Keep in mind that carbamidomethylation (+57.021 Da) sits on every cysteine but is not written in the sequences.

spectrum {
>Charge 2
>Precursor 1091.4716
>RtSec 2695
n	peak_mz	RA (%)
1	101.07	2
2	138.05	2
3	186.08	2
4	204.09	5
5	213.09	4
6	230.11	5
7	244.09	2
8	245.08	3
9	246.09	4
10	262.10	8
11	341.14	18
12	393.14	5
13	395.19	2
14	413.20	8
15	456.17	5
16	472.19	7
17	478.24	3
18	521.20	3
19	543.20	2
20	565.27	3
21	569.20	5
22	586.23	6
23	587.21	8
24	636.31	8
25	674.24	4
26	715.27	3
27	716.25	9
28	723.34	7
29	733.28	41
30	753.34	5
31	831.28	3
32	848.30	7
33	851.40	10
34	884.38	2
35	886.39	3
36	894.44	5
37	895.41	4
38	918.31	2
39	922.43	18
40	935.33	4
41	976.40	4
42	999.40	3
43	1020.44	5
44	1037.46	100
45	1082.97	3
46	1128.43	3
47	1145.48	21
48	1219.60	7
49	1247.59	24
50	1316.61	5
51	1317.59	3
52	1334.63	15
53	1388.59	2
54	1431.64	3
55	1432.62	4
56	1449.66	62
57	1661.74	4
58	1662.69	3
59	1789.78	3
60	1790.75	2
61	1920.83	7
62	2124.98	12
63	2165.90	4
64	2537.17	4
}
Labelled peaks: 262.10 y2+, 393.14 y3+, 521.20 y4+, 733.28 y6+, 848.30 y7+, 935.33 y8+, 1145.48 y10+, 478.24 b4+, 565.27 b5+, 636.31 b6+, 723.34 b7+, 851.40 b8+, 922.43 b9+, 1037.46 b10+, 1247.59 b12+, 1334.63 b13+, 1449.66 b14+, 1661.74 b16+, 1789.78 b17+, 895.41 b17++, 1920.83 b18+, 244.09 y2-H2O+, 245.08 y2-NH3+, 715.27 y6-H2O+, 716.25 y6-NH3+, 831.28 y7-NH3+, 918.31 y8-NH3+, 1128.43 y10-NH3+, 1020.44 b10-NH3+, 1316.61 b13-H2O+, 1317.59 b13-NH3+, 1431.64 b14-H2O+, 1432.62 b14-NH3+, 886.39 b17-H2O++, 894.44 a9+, 1219.60 a12+, 1082.97 precursor-NH3++, 213.09 int DP, 246.09 int MN, 341.14 int PDQ, 413.20 int DPLS, 456.17 int DPDQ, 472.19 int PDQM, 586.23 int PDQMN, 101.07 Q immonium
Sequence: SRSFSASQADPLSDPDQMNE
Confidence: 99%
Formula: C88H136N26O37S; Intensity explained: 86%; Bonds covered: 13 of 19; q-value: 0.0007; From protein: Pro-glucagon (GCG, P01275); Protein's organism: Homo sapiens; Observed mass: 2180.929 Da

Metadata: Organisms in this study: Homo sapiens and Mus musculus. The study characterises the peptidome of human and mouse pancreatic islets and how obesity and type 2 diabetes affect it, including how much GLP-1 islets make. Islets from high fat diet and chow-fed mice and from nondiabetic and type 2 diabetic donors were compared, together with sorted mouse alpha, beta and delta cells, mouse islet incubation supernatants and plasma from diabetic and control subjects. The peptides were measured without protease digestion. Run on Q Exactive.